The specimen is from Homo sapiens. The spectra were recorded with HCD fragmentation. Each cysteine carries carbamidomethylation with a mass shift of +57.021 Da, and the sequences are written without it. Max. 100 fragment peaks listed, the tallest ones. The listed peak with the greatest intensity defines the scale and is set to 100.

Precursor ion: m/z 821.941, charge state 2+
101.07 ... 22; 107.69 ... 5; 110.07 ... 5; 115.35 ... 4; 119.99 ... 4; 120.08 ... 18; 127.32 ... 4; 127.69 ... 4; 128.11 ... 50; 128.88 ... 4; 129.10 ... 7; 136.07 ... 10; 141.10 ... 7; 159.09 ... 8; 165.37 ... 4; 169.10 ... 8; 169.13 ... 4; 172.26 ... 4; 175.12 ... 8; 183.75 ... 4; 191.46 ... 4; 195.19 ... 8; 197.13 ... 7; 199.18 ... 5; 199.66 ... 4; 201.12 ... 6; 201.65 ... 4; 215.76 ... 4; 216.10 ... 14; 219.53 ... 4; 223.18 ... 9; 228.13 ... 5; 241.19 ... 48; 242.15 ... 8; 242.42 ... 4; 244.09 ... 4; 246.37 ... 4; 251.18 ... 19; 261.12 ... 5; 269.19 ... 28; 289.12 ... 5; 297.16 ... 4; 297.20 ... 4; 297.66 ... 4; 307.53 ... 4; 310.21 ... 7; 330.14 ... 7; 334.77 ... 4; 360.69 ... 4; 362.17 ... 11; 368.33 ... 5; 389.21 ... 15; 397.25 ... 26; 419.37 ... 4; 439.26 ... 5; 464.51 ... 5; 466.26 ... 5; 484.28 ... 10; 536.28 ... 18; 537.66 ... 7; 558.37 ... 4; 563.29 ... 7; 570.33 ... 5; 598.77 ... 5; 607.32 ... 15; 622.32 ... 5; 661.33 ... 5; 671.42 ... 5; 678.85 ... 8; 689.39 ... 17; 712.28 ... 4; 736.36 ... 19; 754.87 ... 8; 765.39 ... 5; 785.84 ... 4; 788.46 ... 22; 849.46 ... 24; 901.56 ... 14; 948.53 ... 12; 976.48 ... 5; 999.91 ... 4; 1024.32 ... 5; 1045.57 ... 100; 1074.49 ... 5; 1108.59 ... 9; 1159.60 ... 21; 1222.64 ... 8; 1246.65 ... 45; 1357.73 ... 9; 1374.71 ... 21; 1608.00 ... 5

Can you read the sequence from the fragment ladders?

The precursor ion (m/z 821.941, charge 2+) has a neutral mass of 1641.867 Da.

y fragments, read from the C-terminus, starting with one water and one proton (19.018):
y ion 389.21: +370.19 = a stretch that the mass alone does not identify
y ion 536.28: +147.07 = F
y ion 607.32: +71.04 = A
y ion 736.36: +129.04 = E
y ion 849.46: +113.10 = L/I
y ion 948.53: +99.07 = V
y ion 1045.57: +97.04 = P
y ion 1159.60: +114.03 = N
y ion 1246.65: +87.05 = S
y ion 1374.71: +128.06 = Q
MH+ exceeds the last y ion by 268.16, corresponding to a stretch that the mass alone does not identify

b ladder as read from the N-terminus, with a proton (1.007) as the base:
b ion 269.19: +268.18 = a stretch that the mass alone does not identify
b ion 397.25: +128.06 = Q
b ion 484.28: +87.03 = S

Partial sequence: [268.18 Da]QSNPVLEAF[370.19 Da]. L stands for leucine or isoleucine, which have the same mass.

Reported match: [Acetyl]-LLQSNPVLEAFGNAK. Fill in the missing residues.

[Acetyl]-LL accounts for the 268.18 gap (calc. 268.179).
GNAK accounts for the 370.19 gap (calc. 370.196).
The whole peptide comes to 1641.873 Da, against 1641.867 measured.

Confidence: 99%
What each peak is:
* 389.21 = y4
* 536.28 = y5
* 607.32 = y6
* 736.36 = y7
* 849.46 = y8
* 948.53 = y9
* 1045.57 = y10
* 1159.60 = y11
* 1246.65 = y12
* 1374.71 = y13
* 269.19 = b2
* 397.25 = b3
* 484.28 = b4
* 129.10 = y1-H2O
* 201.12 = y2-NH3
* 678.85 = y13-H2O++
* 251.18 = b2-H2O
* 466.26 = b4-H2O
* 128.11 = a1
* 241.19 = a2
* 169.13 = int. PV-CO
* 197.13 = int. PV
* 216.10 = int. QS
* 242.15 = int. LQ
* 310.21 = int. PVL
* 330.14 = int. QSN
* 439.26 = int. PVLE
* 101.07 = imm(Q)
* 120.08 = imm(F)